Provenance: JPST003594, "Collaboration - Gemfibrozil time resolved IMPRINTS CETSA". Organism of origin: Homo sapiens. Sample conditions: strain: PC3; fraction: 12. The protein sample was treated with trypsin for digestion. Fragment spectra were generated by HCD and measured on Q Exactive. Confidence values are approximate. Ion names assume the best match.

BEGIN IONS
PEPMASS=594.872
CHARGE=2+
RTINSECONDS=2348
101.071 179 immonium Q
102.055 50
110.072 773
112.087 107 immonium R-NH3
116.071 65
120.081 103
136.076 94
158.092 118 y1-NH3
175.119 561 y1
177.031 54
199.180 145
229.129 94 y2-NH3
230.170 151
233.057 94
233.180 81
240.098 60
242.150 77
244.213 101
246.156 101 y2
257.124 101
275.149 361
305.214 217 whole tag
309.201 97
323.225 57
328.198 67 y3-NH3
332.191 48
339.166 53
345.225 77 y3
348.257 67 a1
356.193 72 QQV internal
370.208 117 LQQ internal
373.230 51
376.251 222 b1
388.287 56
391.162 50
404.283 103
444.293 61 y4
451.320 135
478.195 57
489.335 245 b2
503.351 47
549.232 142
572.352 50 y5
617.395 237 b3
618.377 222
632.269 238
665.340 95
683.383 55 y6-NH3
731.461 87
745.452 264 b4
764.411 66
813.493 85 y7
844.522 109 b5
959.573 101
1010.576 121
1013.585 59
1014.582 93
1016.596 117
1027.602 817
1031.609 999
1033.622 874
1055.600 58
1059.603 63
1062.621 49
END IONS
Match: [+304.2071]-ALQQVVAR, probability 0.99
PTMs: a TMTpro tag on the N-terminus
Monoisotopic mass: 1187.7311 Da
Intensity explained: 30%
Bonds covered: 7 of 7
Order not fixed by the main ion series: none